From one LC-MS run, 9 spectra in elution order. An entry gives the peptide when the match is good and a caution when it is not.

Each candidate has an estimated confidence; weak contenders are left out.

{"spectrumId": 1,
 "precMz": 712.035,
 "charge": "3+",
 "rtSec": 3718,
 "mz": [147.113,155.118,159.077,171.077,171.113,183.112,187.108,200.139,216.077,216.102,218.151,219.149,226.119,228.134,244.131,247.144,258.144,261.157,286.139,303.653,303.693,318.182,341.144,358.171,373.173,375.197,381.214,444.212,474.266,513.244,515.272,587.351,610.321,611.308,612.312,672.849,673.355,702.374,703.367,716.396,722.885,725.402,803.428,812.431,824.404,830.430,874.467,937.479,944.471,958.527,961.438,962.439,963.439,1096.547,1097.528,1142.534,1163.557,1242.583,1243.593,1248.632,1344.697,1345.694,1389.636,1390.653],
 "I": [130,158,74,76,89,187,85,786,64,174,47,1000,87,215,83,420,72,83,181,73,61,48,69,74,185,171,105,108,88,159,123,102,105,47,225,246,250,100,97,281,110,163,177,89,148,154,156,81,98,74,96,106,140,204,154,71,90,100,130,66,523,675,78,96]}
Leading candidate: unassigned

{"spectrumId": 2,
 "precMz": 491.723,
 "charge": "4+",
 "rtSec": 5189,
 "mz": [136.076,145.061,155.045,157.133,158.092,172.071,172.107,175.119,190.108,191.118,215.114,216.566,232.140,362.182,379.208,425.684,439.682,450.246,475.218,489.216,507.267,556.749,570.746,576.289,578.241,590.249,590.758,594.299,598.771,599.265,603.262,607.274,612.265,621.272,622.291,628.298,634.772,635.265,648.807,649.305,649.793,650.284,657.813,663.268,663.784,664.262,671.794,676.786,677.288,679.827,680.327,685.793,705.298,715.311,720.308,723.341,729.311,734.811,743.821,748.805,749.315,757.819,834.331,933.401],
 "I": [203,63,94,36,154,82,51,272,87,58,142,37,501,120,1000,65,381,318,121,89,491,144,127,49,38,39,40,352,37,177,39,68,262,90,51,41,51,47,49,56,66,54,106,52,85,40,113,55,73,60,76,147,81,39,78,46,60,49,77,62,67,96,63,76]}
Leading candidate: GNPTLEVEVYTESGAFGR and a calcium ion in place of two protons (+37.947 Da), position not fixed by the fragments
Estimated confidence: highly likely, 90%
Species: Streptococcus mutans
Annotated peaks:
136.076  immonium Y
145.061  SG internal
155.045  b2-17
158.092  y1-17
172.071  b2
175.119  y1
190.108  y3^2
215.114  y2-17
232.140  y2
379.208  y3
450.246  y4
507.267  y5
576.289  y6-18
594.299  y6
649.305  y12-17^2
657.813  y12^2
723.341  y7
749.315  b7

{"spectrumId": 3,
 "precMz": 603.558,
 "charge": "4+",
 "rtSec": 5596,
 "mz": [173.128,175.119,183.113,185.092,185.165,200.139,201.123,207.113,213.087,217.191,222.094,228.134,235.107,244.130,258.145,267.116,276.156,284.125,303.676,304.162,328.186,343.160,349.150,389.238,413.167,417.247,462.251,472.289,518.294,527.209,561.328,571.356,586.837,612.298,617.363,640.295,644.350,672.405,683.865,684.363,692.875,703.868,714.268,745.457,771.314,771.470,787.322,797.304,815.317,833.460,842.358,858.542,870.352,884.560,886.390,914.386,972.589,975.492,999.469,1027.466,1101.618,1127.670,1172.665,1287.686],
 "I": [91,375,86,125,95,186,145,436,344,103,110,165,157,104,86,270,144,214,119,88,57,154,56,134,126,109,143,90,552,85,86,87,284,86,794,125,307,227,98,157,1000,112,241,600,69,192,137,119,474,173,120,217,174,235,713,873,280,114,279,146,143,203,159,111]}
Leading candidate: YANLDDTVIPDAENLKVTLER and a sodium ion in place of a proton (+21.982 Da), position not fixed by the fragments
Estimated confidence: highly likely, 90%
Species: Streptococcus mutans
Annotated peaks:
173.128  TV-28 internal
175.119  y1
183.113  TV-18 internal
185.092  PD-28 internal
200.139  NL-28 internal
201.123  TV internal
207.113  a2
213.087  PD internal
228.134  NL internal
235.107  b2
284.125  PDA internal
304.162  y2
349.150  b3
413.167  PDAE internal
417.247  y3
462.251  y12^3
518.294  y4
527.209  PDAEN internal
586.837  y10^2
617.363  y5
640.295  PDAENL internal
644.350  y11^2
683.865  y12-18^2
684.363  y12-17^2
692.875  y12^2
714.268  b6
745.457  y6
787.322  a7
797.304  b7-18
815.317  b7
858.542  y7
886.390  a8
914.386  b8
972.589  y8
975.492  y17^2
999.469  a9
1027.466  b9
1101.618  y9
1172.665  y10
1287.686  y11

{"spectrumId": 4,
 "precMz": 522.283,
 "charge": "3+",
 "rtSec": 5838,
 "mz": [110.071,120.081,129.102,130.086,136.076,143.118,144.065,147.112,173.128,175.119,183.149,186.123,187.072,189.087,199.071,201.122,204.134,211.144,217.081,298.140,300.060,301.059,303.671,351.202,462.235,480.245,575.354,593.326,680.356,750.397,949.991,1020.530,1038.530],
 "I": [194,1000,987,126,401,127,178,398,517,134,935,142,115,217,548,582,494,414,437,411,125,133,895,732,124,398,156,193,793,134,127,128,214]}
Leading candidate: DTVPLSGTLSLEFGK isolated at M+1
Estimated confidence: almost certain, 99%
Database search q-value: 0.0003
Species: Streptococcus mutans
Annotated peaks:
120.081  immonium F
129.102  y1-18
130.086  y1-17
147.112  y1
173.128  TV-28 internal
183.149  PL-28 internal
186.123  y2-18
189.087  a2
199.071  b2-18
201.122  TV internal
204.134  y2
211.144  PL internal
217.081  b2
298.140  b3-18
351.202  y3
462.235  y4-18
480.245  y4
593.326  y5
680.356  y6
1020.530  y10-18

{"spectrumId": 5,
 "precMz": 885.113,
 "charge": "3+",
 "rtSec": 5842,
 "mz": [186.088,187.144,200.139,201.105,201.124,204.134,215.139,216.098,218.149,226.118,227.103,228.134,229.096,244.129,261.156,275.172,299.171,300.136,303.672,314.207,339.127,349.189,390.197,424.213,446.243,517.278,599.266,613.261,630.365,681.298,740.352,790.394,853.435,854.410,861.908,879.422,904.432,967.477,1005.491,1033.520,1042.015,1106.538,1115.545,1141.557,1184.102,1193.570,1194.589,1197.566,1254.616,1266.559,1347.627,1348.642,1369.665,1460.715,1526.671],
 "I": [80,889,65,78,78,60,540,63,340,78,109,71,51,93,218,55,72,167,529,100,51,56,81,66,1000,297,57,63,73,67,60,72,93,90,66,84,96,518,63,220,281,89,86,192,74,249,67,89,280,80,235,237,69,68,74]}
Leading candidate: LPERDEINPEINEALVVEFYNK + a sodium ion in place of a proton (+21.982 Da) (site open)
Estimated confidence: about even, 40%
Annotated peaks:
244.129  y2-17
261.156  y2
424.213  y3
517.278  y8^2
740.352  b6
853.435  b7
879.422  precursor-17^3
967.477  b8
1033.520  y8
1042.015  b18^2
1106.538  b19-18^2
1115.545  b19^2
1193.570  b10
1347.627  y11
1460.715  y12

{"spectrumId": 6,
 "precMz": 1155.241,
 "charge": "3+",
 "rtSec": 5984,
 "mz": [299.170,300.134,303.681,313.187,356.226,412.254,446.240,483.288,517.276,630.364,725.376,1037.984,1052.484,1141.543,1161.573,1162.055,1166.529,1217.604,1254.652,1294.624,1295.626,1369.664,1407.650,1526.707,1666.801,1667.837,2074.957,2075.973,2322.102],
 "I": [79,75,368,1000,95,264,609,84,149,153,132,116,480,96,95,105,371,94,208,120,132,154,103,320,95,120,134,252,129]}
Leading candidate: LAQVADTC(+57.02)GLLFVTGSYSTALKNPDDTSYQVK isolated at M+1
Estimated confidence: highly likely, 90%
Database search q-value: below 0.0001
Species: Streptococcus mutans
Annotated peaks:
299.170  AQV internal
313.187  b3
356.226  y3-18
412.254  b4
483.288  b5
725.376  y6
1037.984  y19^2
1052.484  y9
1166.529  y10
1217.604  y22^2
1254.652  b24^2
1294.624  y11
1295.626  y11 M+1
1369.664  b26^2
1666.801  y15
2074.957  y19
2075.973  y19 M+1

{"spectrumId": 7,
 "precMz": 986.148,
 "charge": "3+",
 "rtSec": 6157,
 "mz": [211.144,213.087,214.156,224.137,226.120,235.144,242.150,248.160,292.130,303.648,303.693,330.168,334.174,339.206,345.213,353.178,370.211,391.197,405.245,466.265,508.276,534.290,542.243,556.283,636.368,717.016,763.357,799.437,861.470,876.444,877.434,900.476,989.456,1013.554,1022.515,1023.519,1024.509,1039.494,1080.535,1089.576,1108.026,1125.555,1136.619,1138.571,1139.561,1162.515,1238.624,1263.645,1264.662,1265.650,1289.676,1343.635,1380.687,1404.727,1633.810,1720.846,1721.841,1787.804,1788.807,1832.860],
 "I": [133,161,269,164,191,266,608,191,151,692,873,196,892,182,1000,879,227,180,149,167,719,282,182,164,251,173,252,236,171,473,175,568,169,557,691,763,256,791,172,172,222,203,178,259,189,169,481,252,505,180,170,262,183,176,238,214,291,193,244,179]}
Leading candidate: QLQLMQPDTIDEYELVYINDGSKDK isolated at M+1
Estimated confidence: highly likely, 85%
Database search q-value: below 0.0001
Species: Streptococcus mutans
Annotated peaks:
214.156  a2
224.137  b2-18
242.150  b2
330.168  DTI internal
353.178  b3-17
370.211  b3
391.197  YIN internal
466.265  b4-17
534.290  y5
542.243  PDTID internal
763.357  y7
876.444  y8
1039.494  y9
1138.571  y10
1380.687  y12
1787.804  y15
1788.807  y15 M+1

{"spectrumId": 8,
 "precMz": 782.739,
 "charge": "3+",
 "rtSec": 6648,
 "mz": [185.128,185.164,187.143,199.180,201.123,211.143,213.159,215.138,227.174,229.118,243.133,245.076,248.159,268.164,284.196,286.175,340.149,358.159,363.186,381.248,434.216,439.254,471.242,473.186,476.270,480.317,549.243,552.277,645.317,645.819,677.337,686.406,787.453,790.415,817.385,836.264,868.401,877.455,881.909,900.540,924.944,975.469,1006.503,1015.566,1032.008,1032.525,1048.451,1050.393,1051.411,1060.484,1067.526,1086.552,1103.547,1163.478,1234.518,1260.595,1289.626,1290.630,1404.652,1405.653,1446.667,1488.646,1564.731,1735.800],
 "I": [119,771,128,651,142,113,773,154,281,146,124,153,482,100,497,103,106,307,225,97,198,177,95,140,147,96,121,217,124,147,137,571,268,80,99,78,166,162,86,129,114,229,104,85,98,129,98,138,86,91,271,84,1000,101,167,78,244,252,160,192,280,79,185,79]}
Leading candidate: VLALTIGNPEDDADITPLIDTK with a sodium ion in place of a proton (+21.982 Da) (unlocalised)
Estimated confidence: highly likely, 90%
Species: Streptococcus mutans
Annotated peaks:
185.128  LA internal
185.164  a2
187.143  LT-28 internal
199.180  LI-28 internal
201.123  DI-28 internal
211.143  PL internal
213.159  b2
215.138  LT internal
227.174  LI internal
229.118  DI internal
248.159  y2
284.196  b3
286.175  y5-18^2
363.186  y3
439.254  PLID internal
476.270  y4
480.317  b5-18
686.406  y6
787.453  y7
868.401  y16^2
900.540  y8
924.944  y17^2
975.469  y18^2
1015.566  y9
1032.008  y19^2
1067.526  y20^2
1260.595  b12
1446.667  b14
1564.731  y14
1735.800  y16

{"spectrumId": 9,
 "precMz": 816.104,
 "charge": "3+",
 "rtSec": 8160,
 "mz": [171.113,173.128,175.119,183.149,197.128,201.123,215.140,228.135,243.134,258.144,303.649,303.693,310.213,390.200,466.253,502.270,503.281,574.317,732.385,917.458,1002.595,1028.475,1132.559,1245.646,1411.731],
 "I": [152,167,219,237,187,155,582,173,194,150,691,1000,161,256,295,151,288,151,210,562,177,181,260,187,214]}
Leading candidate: EIEPIVSALTFLSQGQSAALNEK isolated at M+1
Estimated confidence: highly likely, 90%
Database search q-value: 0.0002
Species: Streptococcus mutans
Annotated peaks:
173.128  LS-28 internal
201.123  LS internal
215.140  a2
228.135  LN internal
243.134  b2
258.144  y2-18
310.213  PIV internal
390.200  y3
503.281  y4
574.317  y5
732.385  y7
917.458  y9
1132.559  y11
1245.646  y12

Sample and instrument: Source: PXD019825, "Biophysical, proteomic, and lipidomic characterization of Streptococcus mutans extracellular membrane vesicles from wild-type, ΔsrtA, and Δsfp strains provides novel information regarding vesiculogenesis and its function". Origin (species): Streptococcus mutans serotype C. Conditions of this sample: material: cytoplasmic membrane; medium: Terleckyj defined medium; genotype: wild type. Protease: trypsin. Mass spectrometer used: Q Exactive HF.